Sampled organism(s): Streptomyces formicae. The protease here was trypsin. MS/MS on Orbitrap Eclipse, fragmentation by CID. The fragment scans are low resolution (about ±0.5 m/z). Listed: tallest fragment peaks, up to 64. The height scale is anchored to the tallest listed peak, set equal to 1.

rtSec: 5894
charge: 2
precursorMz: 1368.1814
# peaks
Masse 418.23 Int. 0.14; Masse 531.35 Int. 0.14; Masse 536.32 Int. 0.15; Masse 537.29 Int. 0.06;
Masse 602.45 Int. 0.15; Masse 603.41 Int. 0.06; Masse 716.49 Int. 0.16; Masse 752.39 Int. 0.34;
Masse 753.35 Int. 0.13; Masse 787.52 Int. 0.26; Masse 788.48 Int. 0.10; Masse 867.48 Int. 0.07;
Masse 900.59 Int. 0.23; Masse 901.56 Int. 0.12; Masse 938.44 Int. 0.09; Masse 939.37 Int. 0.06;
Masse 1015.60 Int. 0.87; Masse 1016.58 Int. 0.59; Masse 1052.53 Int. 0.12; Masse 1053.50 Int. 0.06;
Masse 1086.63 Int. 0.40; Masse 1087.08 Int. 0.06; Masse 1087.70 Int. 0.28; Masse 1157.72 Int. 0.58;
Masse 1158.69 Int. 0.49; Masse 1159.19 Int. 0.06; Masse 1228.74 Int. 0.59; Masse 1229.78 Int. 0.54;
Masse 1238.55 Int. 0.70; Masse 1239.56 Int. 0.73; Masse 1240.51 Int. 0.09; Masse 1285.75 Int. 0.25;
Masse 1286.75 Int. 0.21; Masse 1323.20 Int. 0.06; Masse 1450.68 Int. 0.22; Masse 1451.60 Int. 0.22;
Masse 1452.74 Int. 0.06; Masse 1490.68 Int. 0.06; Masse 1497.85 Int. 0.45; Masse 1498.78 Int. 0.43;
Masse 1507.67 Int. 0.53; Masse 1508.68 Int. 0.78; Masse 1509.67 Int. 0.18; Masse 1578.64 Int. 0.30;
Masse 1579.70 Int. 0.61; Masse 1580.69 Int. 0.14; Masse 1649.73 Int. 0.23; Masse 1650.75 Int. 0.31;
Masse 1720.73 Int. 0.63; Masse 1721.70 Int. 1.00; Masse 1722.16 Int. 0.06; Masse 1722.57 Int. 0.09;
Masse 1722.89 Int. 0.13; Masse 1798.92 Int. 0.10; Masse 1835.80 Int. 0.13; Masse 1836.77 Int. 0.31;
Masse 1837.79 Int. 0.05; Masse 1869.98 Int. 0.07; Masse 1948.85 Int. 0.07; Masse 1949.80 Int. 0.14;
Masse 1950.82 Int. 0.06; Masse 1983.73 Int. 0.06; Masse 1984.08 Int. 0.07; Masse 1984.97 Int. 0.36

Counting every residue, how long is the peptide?
A total of 23 residues.

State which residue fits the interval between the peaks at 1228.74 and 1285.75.
The distance between the peaks is 57.01, which fits the residue mass of glycine (G), 57.02.

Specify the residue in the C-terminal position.
Arginine, written R.

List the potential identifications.
(+304.21)-ILANALDAAAGPDWNADTDFDVR
How sure: secure

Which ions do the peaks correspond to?
b1+ (418.23), b2+ (531.35), y4+ (536.32), y4+ M+1 (537.29), b3+ (602.45), b3+ M+1 (603.41), b4+ (716.49), y6+ (752.39), y6+ M+1 (753.35), b5+ (787.52), b5+ M+1 (788.48), y7+ (867.48), b6+ (900.59), b6+ M+1 (901.56), y8+ (938.44), y8+ M+1 (939.37), b7+ (1015.60), b7+ M+1 (1016.58), y9+ (1052.53), y9+ M+1 (1053.50), b8+ (1086.63), b9+ (1157.72), b9+ M+1 (1158.69), b10+ (1228.74), b10+ M+1 (1229.78), y10+ (1238.55), b11+ (1285.75), b11+ M+1 (1286.75), y12+ (1450.68), y12+ M+1 (1451.60), y13-NH3+ (1490.68), b13+ (1497.85), b13+ M+1 (1498.78), y13+ (1507.67), y14+ (1578.64), y15+ (1649.73), y16+ (1720.73), y17+ (1835.80), y18+ (1948.85), b17+ (1984.08)

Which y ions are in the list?
y4, y6, y7, y8, y9, y10, y12, y13, y14, y15, y16, y17 and y18.

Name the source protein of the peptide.
Putative restriction endonuclease domain-containing protein (KY5_5110c, A0A291QEZ1), residues 54 to 76.

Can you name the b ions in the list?
b1, b2, b3, b4, b5, b6, b7, b8, b9, b10, b11, b13 and b17.

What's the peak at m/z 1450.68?
m/z 1450.68 corresponds to y12+, i.e. the last 12 residues (PDWNADTDFDVR), charge 1+.